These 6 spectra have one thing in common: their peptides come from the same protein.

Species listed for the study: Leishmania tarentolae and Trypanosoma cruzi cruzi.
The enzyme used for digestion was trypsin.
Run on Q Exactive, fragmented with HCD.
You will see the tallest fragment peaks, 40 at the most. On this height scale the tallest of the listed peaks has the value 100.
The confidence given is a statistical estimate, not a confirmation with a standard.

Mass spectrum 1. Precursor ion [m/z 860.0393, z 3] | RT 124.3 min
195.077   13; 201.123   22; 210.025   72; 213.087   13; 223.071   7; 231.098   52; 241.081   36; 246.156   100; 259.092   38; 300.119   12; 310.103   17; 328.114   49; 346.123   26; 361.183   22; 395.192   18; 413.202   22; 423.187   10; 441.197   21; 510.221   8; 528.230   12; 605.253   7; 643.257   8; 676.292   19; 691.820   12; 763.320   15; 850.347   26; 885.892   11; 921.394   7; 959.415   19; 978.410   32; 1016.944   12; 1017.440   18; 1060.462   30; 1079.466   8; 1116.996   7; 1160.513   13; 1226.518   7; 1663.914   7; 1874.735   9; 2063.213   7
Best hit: EESLSDFC(+57.02)LDRFTGASSAEDDAR - 0.99
Annotated peaks:
  201.123 int SL
  231.098 a2
  241.081 b2-H2O
  246.156 y2
  259.092 b2
  328.114 b3-H2O
  346.123 b3
  361.183 y3
  441.197 b4-H2O
  528.230 b5-H2O
  605.253 y5
  643.257 b6-H2O
  676.292 y6
  691.820 y13 2+
  763.320 y7
  850.347 y8
  885.892 y16 2+
  921.394 y9
  959.415 y17 2+
  978.410 y10
  1016.944 y18 2+
  1017.440 y18 2+ 13C
  1060.462 y19 2+
  1079.466 y11
  1116.996 y20 2+
  1160.513 y21 2+
  1226.518 y12

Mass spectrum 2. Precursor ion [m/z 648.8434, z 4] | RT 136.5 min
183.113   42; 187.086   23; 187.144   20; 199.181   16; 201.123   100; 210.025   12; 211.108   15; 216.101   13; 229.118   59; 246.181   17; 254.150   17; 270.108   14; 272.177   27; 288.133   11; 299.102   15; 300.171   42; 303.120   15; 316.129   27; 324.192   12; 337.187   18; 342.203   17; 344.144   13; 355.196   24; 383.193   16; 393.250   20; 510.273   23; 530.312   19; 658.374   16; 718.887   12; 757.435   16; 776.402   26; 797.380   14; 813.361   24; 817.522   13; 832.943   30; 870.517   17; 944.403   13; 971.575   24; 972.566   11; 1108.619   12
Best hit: EVLWEGTIIDDVNHTLVQHFVK - 0.99
Annotated peaks:
  201.123 a2
  211.108 b2-H2O
  229.118 b2
  246.181 y2
  272.177 int LW-CO
  288.133 int WE-CO
  300.171 int LW
  316.129 int WE
  324.192 b3-H2O
  342.203 b3
  344.144 int IDD
  393.250 y3
  510.273 b4-H2O
  530.312 y4
  658.374 y5
  718.887 y12 2+
  757.435 y6
  776.402 y13 2+
  797.380 b7-H2O
  832.943 y14 2+
  870.517 y7
  971.575 y8
  1108.619 y9

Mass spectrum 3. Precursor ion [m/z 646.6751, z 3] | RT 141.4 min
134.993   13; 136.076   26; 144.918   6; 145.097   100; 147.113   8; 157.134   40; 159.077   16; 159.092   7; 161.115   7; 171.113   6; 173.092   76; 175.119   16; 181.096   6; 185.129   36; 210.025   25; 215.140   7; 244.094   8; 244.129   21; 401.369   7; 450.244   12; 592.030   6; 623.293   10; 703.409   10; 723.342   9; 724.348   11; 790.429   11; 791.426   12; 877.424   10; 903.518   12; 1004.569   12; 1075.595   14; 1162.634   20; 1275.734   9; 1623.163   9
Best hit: TAASASSSISATLSAEDLKK - 0.99
Annotated peaks:
  145.097 a2
  147.113 y1
  159.077 int AS
  173.092 b2
  215.140 int TL
  244.129 b3
  703.409 y6
  790.429 y7
  903.518 y8
  1004.569 y9
  1075.595 y10
  1162.634 y11
  1275.734 y12

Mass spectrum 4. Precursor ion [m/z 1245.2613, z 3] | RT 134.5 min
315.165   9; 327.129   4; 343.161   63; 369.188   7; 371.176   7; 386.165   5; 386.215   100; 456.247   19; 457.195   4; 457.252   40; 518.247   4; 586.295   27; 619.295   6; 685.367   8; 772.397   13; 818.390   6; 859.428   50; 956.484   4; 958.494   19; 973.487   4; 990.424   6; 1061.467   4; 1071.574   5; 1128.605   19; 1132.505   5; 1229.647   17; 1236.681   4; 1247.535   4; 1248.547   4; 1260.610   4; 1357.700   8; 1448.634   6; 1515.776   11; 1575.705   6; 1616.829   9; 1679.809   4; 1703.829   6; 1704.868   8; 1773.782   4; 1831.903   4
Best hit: NDLLPLC(+57.02)FTAQGDAADAEGASTGTQTGLVSSVEAPGGR - 0.99
Annotated peaks:
  315.165 a3
  343.161 b3
  369.188 y4-NH3
  371.176 int PLC(+57.02)
  386.215 y4
  456.247 b4
  457.252 y5
  518.247 int PLC(+57.02)F
  586.295 y6
  619.295 int PLC(+57.02)FT
  685.367 y7
  772.397 y8
  859.428 y9
  958.494 y10
  973.487 b8
  1071.574 y11
  1128.605 y12
  1229.647 y13
  1357.700 y14
  1515.776 y16
  1616.829 y17
  1703.829 y18
  1773.782 b17
  1831.903 y20

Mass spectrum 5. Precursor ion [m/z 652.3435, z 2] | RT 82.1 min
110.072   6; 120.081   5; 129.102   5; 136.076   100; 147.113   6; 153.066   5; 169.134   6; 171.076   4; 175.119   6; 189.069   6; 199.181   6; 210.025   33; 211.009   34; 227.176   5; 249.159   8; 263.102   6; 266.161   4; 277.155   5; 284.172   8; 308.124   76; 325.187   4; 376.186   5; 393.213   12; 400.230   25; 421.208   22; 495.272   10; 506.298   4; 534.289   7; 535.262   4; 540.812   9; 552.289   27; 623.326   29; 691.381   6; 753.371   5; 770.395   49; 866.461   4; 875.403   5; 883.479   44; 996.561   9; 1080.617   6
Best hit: SGYILFAGPNHK - 0.99
Annotated peaks:
  110.072 immonium H
  120.081 immonium F
  129.102 y1-H2O
  136.076 immonium Y
  147.113 y1
  199.181 int IL-CO
  227.176 int IL
  249.159 int YI-CO
  266.161 y2-H2O
  277.155 int YI
  284.172 y2
  308.124 b3
  393.213 a4
  421.208 b4
  495.272 y4
  506.298 a5
  534.289 b5
  535.262 y5-NH3
  552.289 y5
  623.326 y6
  753.371 y7-NH3
  770.395 y7
  883.479 y8
  996.561 y9

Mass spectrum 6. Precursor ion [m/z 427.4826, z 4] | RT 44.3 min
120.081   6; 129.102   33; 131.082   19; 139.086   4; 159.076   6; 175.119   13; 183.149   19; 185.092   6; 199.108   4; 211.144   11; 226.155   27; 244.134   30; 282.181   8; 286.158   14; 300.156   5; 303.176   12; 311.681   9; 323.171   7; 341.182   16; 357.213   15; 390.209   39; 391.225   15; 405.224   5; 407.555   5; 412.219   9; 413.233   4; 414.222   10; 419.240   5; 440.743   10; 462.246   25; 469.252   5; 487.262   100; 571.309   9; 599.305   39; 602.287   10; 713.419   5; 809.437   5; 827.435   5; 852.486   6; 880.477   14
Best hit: SAFRHPLAPKDPSQR - 0.99
Annotated peaks:
  120.081 immonium F
  131.082 a2
  159.076 b2
  175.119 y1
  183.149 int PL-CO
  185.092 int PS
  211.144 int PL
  226.155 int PK
  244.134 y4 2+
  282.181 int PLA
  300.156 b5 2+
  303.176 y2
  341.182 int PKD
  390.209 y3
  405.224 b7 2+
  407.555 b11 3+
  412.219 int APKD
  414.222 y7 2+
  419.240 int HPLA
  440.743 b8 2+
  462.246 b4
  469.252 y4-H2O
  487.262 y4
  571.309 a5
  599.305 b5
  602.287 y5
  809.437 b7
  827.435 y7
  852.486 a8
  880.477 b8

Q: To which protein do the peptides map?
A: tRNA/rRNA methyltransferase SpoU type domain-containing protein (LtaPh_3529100, A0A640KZ34, Leishmania tarentolae).

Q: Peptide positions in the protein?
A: SAFRHPLAPKDPSQR (140-154), TAASASSSISATLSAEDLKK (165-184), EVLWEGTIIDDVNHTLVQHFVK (197-218), NDLLPLCFTAQGDAADAEGASTGTQTGLVSSVEAPGGR (394-431), EESLSDFCLDRFTGASSAEDDAR (471-493), SGYILFAGPNHK (494-505).

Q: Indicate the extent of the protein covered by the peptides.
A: 130 of 695 residues (19%).